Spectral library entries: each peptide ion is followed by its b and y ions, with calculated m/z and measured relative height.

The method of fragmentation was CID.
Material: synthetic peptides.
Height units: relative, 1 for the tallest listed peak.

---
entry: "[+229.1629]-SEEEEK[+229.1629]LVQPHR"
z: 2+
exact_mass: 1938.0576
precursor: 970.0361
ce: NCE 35
ions:
  312.178: 0.03  # y2+
  317.202: 0.06  # b1+
  375.224: 0.02  # y6++
  409.231: 0.51  # y3+
  446.245: 0.18  # b2+
  537.289: 0.28  # y4+
  553.853: 0.19  # y7++
  575.287: 0.29  # b3+
  595.819: 0.06  # b6++
  618.375: 0.23  # y8++
  636.358: 0.30  # y5+
  652.361: 0.08  # b7++
  682.896: 0.36  # y9++
  701.895: 0.13  # b8++
  704.330: 0.36  # b4+
  747.417: 0.41  # y10++
  749.442: 0.36  # y6+
  765.924: 0.43  # b9++
  811.939: 0.19  # y11++
  814.451: 0.09  # b10++
  833.373: 0.42  # b5+
  882.980: 0.56  # b11++
  1106.700: 0.60  # y7+
  1190.630: 0.44  # b6+
  1235.742: 0.33  # y8+
  1303.715: 0.43  # b7+
  1364.785: 0.29  # y9+
  1402.783: 0.71  # b8+
  1493.827: 0.20  # y10+
  1530.842: 1.00  # b9+
  1622.870: 0.09  # y11+
  1627.894: 0.03  # b10+
  1764.953: 0.58  # b11+

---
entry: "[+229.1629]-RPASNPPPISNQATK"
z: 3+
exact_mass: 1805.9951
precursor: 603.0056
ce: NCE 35
ions:
  248.160: 0.23  # y2+
  277.684: 0.02  # b3++
  319.198: 0.08  # y3+
  321.200: 0.04  # b4++
  324.669: 0.04  # y6++
  378.222: 0.55  # b5++
  381.211: 0.02  # y7++
  386.271: 0.09  # b1+
  426.748: 0.36  # b6++
  429.738: 0.08  # y8++
  447.256: 0.17  # y4+
  475.274: 0.36  # b7++
  478.264: 0.25  # y9++
  483.324: 0.09  # b2+
  523.801: 0.17  # b8++
  526.790: 0.42  # y10++
  554.361: 0.17  # b3+
  561.299: 0.28  # y5+
  580.343: 1.00  # b9++
  583.812: 0.30  # y11++
  623.859: 0.19  # b10++
  627.328: 0.08  # y12++
  641.393: 0.06  # b4+
  648.331: 0.06  # y6+
  662.846: 0.06  # y13++
  680.880: 0.49  # b11++
  711.373: 0.04  # y14++
  744.910: 0.74  # b12++
  755.436: 0.30  # b5+
  761.415: 0.11  # y7+
  780.428: 0.89  # b13++
  830.952: 0.49  # b14++
  852.489: 0.04  # b6+
  858.468: 0.21  # y8+
  955.521: 0.13  # y9+
  1052.573: 0.13  # y10+

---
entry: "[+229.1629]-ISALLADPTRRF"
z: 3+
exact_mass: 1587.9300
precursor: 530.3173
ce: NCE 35
ions:
  322.187: 0.01  # y2+
  338.698: 1.00  # y5++
  343.254: 0.01  # b1+
  501.323: 0.03  # b3+
  614.407: 0.11  # b4+
  623.849: 0.02  # y11++
  634.382: 0.02  # b10++
  676.389: 0.02  # y5+
  727.492: 0.05  # b5+
  798.529: 0.02  # b6+
  913.556: 0.39  # b7+

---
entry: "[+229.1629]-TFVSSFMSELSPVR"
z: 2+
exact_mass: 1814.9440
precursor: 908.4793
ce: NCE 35
ions:
  331.218: 0.20  # b1+
  371.240: 0.09  # y3+
  458.272: 0.12  # y4+
  459.739: 0.02  # y8++
  478.286: 0.52  # b2+
  533.273: 0.01  # y9++
  571.356: 0.56  # y5+
  576.790: 0.03  # y10++
  577.355: 0.50  # b3+
  620.306: 0.03  # y11++
  664.387: 0.27  # b4+
  700.399: 0.05  # y6+
  743.374: 0.02  # y13++
  751.419: 0.23  # b5+
  787.431: 0.24  # y7+
  898.487: 0.08  # b6+
  918.471: 0.20  # y8+
  1029.528: 0.24  # b7+
  1065.540: 0.22  # y9+
  1116.560: 0.20  # b8+
  1152.572: 0.35  # y10+
  1239.604: 1.00  # y11+
  1245.602: 0.46  # b9+
  1338.672: 0.45  # y12+
  1358.686: 0.24  # b10+
  1445.718: 0.35  # b11+
  1485.741: 0.56  # y13+
  1542.771: 0.01  # b12+
  1641.840: 0.14  # b13+

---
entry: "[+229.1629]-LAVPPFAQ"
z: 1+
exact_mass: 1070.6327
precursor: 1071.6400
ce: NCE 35
ions:
  343.254: 0.11  # b1+
  414.291: 0.41  # b2+
  462.235: 0.05  # y4+
  513.360: 0.82  # b3+
  559.287: 1.00  # y5+
  610.413: 0.02  # b4+
  658.356: 0.05  # y6+
  729.393: 0.02  # y7+
  854.534: 0.07  # b6+
  925.571: 0.16  # b7+

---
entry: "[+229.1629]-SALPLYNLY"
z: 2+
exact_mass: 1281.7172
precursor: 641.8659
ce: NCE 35
ions:
  295.165: 0.18  # y2+
  409.208: 0.18  # y3+
  501.323: 1.00  # b3+
  572.271: 0.09  # y4+
  711.460: 0.73  # b5+
  782.408: 0.64  # y6+
  874.524: 0.55  # b6+
  988.567: 0.82  # b7+

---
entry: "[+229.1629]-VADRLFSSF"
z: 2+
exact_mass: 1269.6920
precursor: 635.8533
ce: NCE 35
ions:
  253.118: 0.08  # y2+
  329.239: 0.20  # b1+
  336.206: 0.21  # b4++
  340.150: 0.04  # y3+
  378.706: 0.02  # y6++
  392.748: 0.08  # b5++
  400.276: 0.10  # b2+
  436.219: 0.03  # y7++
  466.282: 0.17  # b6++
  471.738: 0.35  # y8++
  487.219: 0.08  # y4+
  509.798: 0.21  # b7++
  515.303: 1.00  # b3+
  553.314: 0.37  # b8++
  600.303: 0.06  # y5+
  671.404: 0.04  # b4+
  756.404: 0.77  # y6+
  784.488: 0.02  # b5+
  871.431: 0.10  # y7+
  931.556: 0.05  # b6+
  942.468: 0.40  # y8+
  1018.588: 0.03  # b7+
  1105.620: 0.02  # b8+

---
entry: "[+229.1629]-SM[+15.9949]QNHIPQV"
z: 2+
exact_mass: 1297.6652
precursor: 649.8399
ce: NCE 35
ions:
  246.145: 0.01  # y2+
  343.198: 0.54  # y3+
  422.203: 0.07  # b5++
  456.282: 0.03  # y4+
  478.745: 0.08  # b6++
  527.271: 0.02  # b7++
  591.300: 0.08  # b8++
  592.296: 0.06  # b3+
  593.341: 0.01  # y5+
  706.339: 0.01  # b4+
  843.398: 0.08  # b5+
  956.482: 1.00  # b6+

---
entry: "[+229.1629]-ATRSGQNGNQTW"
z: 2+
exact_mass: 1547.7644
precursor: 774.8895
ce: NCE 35
ions:
  301.207: 0.04  # b1+
  306.145: 0.05  # y2+
  402.255: 0.05  # b2+
  415.738: 0.02  # b6++
  434.203: 0.03  # y3+
  472.759: 0.05  # b7++
  501.270: 0.03  # b8++
  548.246: 0.01  # y4+
  558.356: 0.28  # b3+
  605.268: 0.08  # y5+
  622.321: 0.90  # b10++
  624.789: 0.03  # y11++
  645.388: 0.06  # b4+
  672.845: 1.00  # b11++
  702.410: 0.11  # b5+
  719.311: 0.07  # y6+
  830.468: 0.14  # b6+
  904.391: 0.02  # y8+
  944.511: 0.09  # b7+
  991.423: 0.02  # y9+
  1001.533: 0.03  # b8+
  1115.575: 0.14  # b9+
  1147.524: 0.03  # y10+
  1243.634: 0.08  # b10+
  1248.572: 0.07  # y11+
  1344.682: 0.03  # b11+

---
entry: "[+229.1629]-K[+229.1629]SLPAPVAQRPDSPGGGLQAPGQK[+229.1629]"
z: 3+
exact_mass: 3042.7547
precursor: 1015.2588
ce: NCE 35
ions:
  376.276: 0.07  # y1+
  394.276: 0.01  # b3++
  504.334: 0.03  # y2+
  561.356: 0.03  # y3+
  571.330: 0.01  # y10++
  576.381: 0.01  # b7++
  587.428: 0.12  # b1+
  611.900: 0.03  # b8++
  619.856: 0.01  # y11++
  658.409: 0.47  # y4+
  674.460: 0.07  # b2+
  675.929: 0.03  # b9++
  729.446: 0.15  # y5+
  753.980: 0.13  # b10++
  769.412: 0.03  # y14++
  787.544: 0.13  # b3+
  857.504: 0.03  # y6+
  860.020: 1.00  # b12++
  884.597: 0.01  # b4+
  903.536: 0.13  # b13++
  947.011: 0.03  # y17++
  952.062: 0.01  # b14++
  955.634: 0.10  # b5+
  970.588: 0.01  # y7+
  980.573: 0.03  # b15++
  996.545: 0.04  # y18++
  1037.594: 0.01  # b17++
  1045.071: 0.09  # y19++
  1080.590: 0.01  # y20++
  1084.631: 0.03  # y9+
  1094.136: 0.06  # b18++
  1129.116: 0.25  # y21++
  1141.653: 0.07  # y10+
  1151.755: 0.06  # b7+
  1158.165: 0.25  # b19++
  1185.658: 0.04  # y22++
  1193.684: 0.40  # b20++
  1222.792: 0.01  # b8+
  1229.174: 0.15  # y23++
  1238.705: 0.10  # y11+
  1270.721: 0.03  # b22++
  1325.737: 0.60  # y12+
  1334.750: 0.10  # b23++
  1350.851: 0.01  # b9+
  1537.817: 0.04  # y14+
  1719.032: 0.07  # b12+

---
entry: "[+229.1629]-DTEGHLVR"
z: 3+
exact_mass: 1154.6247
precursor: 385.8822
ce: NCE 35
ions:
  175.119: 0.27  # y1+
  262.669: 0.41  # y4++
  274.187: 0.65  # y2+
  291.180: 1.00  # y5++
  345.197: 0.33  # b1+
  355.701: 0.03  # y6++
  387.271: 0.01  # y3+
  406.225: 0.26  # y7++
  441.730: 0.11  # b6++
  446.245: 0.15  # b2+
  491.264: 0.04  # b7++
  524.330: 0.09  # y4+
  575.287: 0.51  # b3+
  581.352: 0.15  # y5+
  632.309: 0.45  # b4+
  710.394: 0.01  # y6+
  769.368: 0.03  # b5+

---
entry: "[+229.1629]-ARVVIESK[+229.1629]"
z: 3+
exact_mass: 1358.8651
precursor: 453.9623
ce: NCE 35
ions:
  229.158: 0.27  # b2++
  232.158: 0.05  # y2++
  278.692: 0.12  # b3++
  296.679: 0.02  # y3++
  301.207: 0.06  # b1+
  328.226: 0.22  # b4++
  376.276: 0.42  # y1+
  384.768: 0.34  # b5++
  402.755: 0.04  # y5++
  449.290: 0.19  # b6++
  457.308: 0.02  # b2+
  463.308: 0.96  # y2+
  492.806: 0.21  # b7++
  530.340: 0.05  # y7++
  556.377: 0.10  # b3+
  592.350: 1.00  # y3+
  655.445: 0.07  # b4+
  705.434: 0.29  # y4+
  768.529: 0.06  # b5+
  804.503: 0.04  # y5+
  897.572: 0.08  # b6+
  903.571: 0.03  # y6+

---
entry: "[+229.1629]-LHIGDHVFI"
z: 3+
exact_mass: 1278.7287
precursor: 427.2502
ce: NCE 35
ions:
  132.102: 0.02  # y1+
  240.660: 0.03  # b2++
  279.170: 0.22  # y2+
  297.202: 0.02  # b3++
  325.713: 0.02  # b4++
  343.254: 0.02  # b1+
  378.239: 0.02  # y3+
  383.226: 0.51  # b5++
  400.719: 0.06  # y7++
  451.756: 0.40  # b6++
  480.313: 0.12  # b2+
  501.290: 1.00  # b7++
  574.824: 0.27  # b8++
  687.346: 0.05  # y6+
  765.446: 0.02  # b5+
  800.430: 0.01  # y7+